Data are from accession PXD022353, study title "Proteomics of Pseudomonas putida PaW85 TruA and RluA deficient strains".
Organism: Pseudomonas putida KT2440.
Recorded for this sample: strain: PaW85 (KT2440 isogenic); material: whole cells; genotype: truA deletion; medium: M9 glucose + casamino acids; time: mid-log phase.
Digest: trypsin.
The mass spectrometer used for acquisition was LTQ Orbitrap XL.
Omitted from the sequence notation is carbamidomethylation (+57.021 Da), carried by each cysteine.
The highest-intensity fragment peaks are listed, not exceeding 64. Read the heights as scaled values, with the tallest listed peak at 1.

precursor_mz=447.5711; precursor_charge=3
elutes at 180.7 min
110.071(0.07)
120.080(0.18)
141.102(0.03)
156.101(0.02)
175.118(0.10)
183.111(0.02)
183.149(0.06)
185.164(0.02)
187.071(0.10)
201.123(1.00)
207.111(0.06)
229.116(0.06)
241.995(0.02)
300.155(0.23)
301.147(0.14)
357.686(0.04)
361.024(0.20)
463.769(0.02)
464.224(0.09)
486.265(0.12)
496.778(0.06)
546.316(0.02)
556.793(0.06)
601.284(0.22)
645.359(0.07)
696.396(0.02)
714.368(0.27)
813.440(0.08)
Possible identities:
1. DIDALVLHMASR: 99%
Modified residues: none
Mass error: -0.3 ppm
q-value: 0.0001
Organism: Pseudomonas putida
Neutral mass: 1339.691 Da
Order taken from the database: D1-I2, D3-A4, M9-S11
Fragment matches:
110.071(0.07) [imm H]
120.080(0.18) [?]
141.102(0.03) [?]
156.101(0.02) [?]
175.118(0.10) [y1]
183.111(0.02) [?]
183.149(0.06) [?]
185.164(0.02) [?]
187.071(0.10) [internal DA]
201.123(1.00) [a2]
207.111(0.06) [?]
229.116(0.06) [b2]
241.995(0.02) [?]
300.155(0.23) [internal IDA]
301.147(0.14) [y5++]
357.686(0.04) [y6++]
361.024(0.20) [?]
463.769(0.02) [y8++]
464.224(0.09) [y4]
486.265(0.12) [?]
496.778(0.06) [?]
546.316(0.02) [?]
556.793(0.06) [y10++]
601.284(0.22) [y5]
645.359(0.07) [?]
696.396(0.02) [?]
714.368(0.27) [y6]
813.440(0.08) [y7]